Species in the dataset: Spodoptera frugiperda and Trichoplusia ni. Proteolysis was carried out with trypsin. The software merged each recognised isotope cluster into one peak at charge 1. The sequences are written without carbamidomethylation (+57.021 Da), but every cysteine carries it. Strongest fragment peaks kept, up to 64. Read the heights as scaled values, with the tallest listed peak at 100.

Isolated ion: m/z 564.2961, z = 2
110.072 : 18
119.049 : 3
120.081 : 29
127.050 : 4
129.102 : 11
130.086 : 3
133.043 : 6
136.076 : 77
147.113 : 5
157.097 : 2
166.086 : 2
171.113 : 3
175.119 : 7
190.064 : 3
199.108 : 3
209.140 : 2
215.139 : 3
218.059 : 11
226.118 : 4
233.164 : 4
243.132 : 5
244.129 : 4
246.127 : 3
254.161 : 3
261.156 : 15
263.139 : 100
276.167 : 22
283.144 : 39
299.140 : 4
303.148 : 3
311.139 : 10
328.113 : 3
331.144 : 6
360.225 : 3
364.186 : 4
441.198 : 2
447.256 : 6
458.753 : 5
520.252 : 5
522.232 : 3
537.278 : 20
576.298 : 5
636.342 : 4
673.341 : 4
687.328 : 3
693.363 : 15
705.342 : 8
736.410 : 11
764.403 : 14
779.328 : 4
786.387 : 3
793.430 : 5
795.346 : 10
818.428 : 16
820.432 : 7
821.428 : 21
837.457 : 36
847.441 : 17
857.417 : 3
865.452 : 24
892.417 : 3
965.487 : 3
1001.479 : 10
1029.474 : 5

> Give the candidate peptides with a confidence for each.
RPPADVGATPF - high, 99%

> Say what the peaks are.
y2 = 263.139; a9 = 837.457; imm(F) = 120.081; b9 = 865.452; b5 = 537.278; b9-18 = 847.441; b7 = 693.363; b8 = 764.403; a8 = 736.410; b5-17 = 520.252; b6 = 636.342; y3 = 364.186; b2 = 254.161; y1 = 166.086

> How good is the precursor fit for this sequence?
Theoretical m/z = 564.2958, thus error = +0.5 ppm.

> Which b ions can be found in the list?
b2, b5, b6, b7, b8 and b9.